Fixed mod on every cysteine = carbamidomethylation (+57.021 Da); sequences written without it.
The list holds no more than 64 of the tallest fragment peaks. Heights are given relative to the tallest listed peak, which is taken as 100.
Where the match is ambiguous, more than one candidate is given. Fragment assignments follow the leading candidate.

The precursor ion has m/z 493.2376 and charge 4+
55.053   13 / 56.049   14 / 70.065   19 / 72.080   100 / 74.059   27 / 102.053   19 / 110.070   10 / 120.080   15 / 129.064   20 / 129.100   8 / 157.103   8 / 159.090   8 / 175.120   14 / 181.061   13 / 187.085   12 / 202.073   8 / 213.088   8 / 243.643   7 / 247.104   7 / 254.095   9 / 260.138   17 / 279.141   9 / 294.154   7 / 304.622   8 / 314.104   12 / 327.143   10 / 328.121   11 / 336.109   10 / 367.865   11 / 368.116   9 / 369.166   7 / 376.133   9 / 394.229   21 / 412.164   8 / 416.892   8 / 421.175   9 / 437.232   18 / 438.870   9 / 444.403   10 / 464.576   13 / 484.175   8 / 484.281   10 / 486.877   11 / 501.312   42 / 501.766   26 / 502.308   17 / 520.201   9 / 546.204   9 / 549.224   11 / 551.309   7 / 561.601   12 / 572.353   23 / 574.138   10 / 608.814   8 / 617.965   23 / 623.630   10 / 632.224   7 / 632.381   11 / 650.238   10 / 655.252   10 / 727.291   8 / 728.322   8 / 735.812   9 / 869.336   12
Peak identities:
70.065: imm P
72.080: imm V
74.059: a1
110.070: imm H
159.090: imm W
175.120: y1
260.138: a2
328.121: b5 2+
367.865: y10 3+
484.281: y4-NH3
501.312: y4
501.766: y9 2+
549.224: b9 2+
551.309: y10 2+
561.601: y15 3+
572.353: y5
608.814: y11 2+
623.630: y16 3+
655.252: b5
869.336: b7
Call: TWDHDVDVESDVAPTKR (99%)
Elemental formula: C84H128N24O31 | Monoisotopic mass: 1968.9177 Da | Mass error: +1.8 ppm | Cleavages seen: 10 of 16 | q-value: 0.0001 | Protein match: Uncharacterized protein (HFX_0932, I3R341) | Location: 47-63 | Species: Haloferax mediterranei | Measured neutral mass: 1968.921 Da | Order not fixed by the main ion series: D3-D5, S10-V12, P14-K16

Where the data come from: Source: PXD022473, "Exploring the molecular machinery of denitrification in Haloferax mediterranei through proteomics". Source species: Haloferax mediterranei ATCC 33500. Recorded for this sample: strain: R-4 (ATCC 33500); material: membrane fraction (detergent micelles); genotype: wild type; treatment: anaerobic with 50 mM nitrate (denitrifying); time: 6 days anaerobic incubation; medium: 20% salt water with 0.5% yeast extract; extract: Triton X-100 solubilised membrane proteins; method: reversed-phase peptide LC, positive ESI QTOF, Auto MS/MS. enzyme=trypsin. Fragmentation = CID.